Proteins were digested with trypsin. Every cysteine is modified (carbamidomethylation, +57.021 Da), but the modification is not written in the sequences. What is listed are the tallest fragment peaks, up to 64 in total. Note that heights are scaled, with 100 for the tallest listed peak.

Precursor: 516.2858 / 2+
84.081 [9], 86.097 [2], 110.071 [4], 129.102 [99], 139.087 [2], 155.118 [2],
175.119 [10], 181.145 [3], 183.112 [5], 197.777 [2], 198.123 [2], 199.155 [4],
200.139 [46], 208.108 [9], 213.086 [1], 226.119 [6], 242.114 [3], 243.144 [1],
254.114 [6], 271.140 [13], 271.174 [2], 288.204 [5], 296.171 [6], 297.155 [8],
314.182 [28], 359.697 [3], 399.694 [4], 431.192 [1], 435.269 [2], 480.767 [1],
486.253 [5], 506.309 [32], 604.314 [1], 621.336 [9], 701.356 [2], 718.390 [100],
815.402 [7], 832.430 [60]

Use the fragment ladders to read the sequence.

The precursor sits at m/z 516.2858 with charge 2+, so the neutral mass is 1030.557 Da.

From a start of water plus a proton (19.018), the y ions read from the C-terminal end:
y1 175.119: +156.101 = R
y2 288.204: +113.085 = L/I
y3 435.269: +147.065 = F
y4 506.309: +71.040 = A
y5 621.336: +115.027 = D
y6 718.390: +97.054 = P
y7 832.430: +114.040 = N
The whole peptide (MH+) lies 199.13 above the last y ion, matching a gap that fits A + K (order open)

The b ions, taken from the N-terminus, build up from a proton (1.007):
b2 200.139: +199.132 = a gap that fits A + K (order open)
b3 314.182: +114.043 = N

These steps get as far as [199.132]NPDAFLR, leaving the gaps open. Leu and Ile weigh the same, so both are written L.

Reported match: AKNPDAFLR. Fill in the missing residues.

199.132 = AK (calculated 199.132)
The whole peptide comes to 1030.556 Da, against 1030.557 measured.

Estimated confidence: firm, 99%
Matched peaks: [(84.081, "K-NH3 immonium"), (86.097, "L/I immonium"), (175.119, "y1"), (183.112, "b2-NH3"), (200.139, "b2"), (213.086, "PD internal"), (243.144, "KN internal"), (271.174, "y2-NH3"), (288.204, "y2"), (296.171, "b3-H2O"), (297.155, "b3-NH3"), (314.182, "b3"), (359.697, "y6++"), (431.192, "PDAF internal"), (435.269, "y3"), (480.767, "y8++"), (506.309, "y4"), (604.314, "y5-NH3"), (621.336, "y5"), (701.356, "y6-NH3"), (718.390, "y6"), (815.402, "y7-NH3"), (832.430, "y7")]